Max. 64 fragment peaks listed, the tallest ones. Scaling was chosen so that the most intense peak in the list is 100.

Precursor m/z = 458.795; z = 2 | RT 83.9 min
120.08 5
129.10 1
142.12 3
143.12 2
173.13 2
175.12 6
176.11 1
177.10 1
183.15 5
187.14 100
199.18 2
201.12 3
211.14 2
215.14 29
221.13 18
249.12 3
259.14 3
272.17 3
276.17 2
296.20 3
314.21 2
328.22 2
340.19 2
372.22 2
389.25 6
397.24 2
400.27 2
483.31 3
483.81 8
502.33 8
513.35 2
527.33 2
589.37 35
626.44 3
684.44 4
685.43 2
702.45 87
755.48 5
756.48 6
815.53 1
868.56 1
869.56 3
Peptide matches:
1) TILSLITR, 0.99
Mods: none
Formula: C41H77N11O12
Backbone bonds with an ion: 7 of 7
Precursor neutral mass: 915.575 Da
Order not shown by the fragments: none
Annotation: internal LS-CO = 173.13; y_1 = 175.12; a_2 = 187.14; internal LS = 201.12; b_2 = 215.14; y_2-NH3 = 259.14; y_2 = 276.17; internal ILS-H2O = 296.20; internal ILS = 314.21; b_3 = 328.22; y_3-NH3 = 372.22; y_3 = 389.25; b_4-H2O = 397.24; y_4 = 502.33; y_5 = 589.37; y_6-H2O = 684.44; y_6-NH3 = 685.43; y_6 = 702.45; y_7 = 815.53
Another precursor seems to contribute: TFASPIELLKPR [z=3] - b_2 = 249.12; y_2 = 272.17; y_3 = 400.27; y_4 = 513.35; y_5 = 626.44; y_6 = 755.48; y_7 = 868.56

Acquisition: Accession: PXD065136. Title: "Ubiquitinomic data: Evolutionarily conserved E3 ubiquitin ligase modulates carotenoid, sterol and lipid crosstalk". The sample under study is from Phaffia rhodozyma. Recorded for this sample: strain: CBS 6938; genotype: wild type; material: cells; time: 12 h culture; extract: K-ε-GG ubiquitin remnant peptide enrichment. Cleavage enzyme: trypsin. Mass spectrometer Q Exactive HF-X, fragmentation HCD.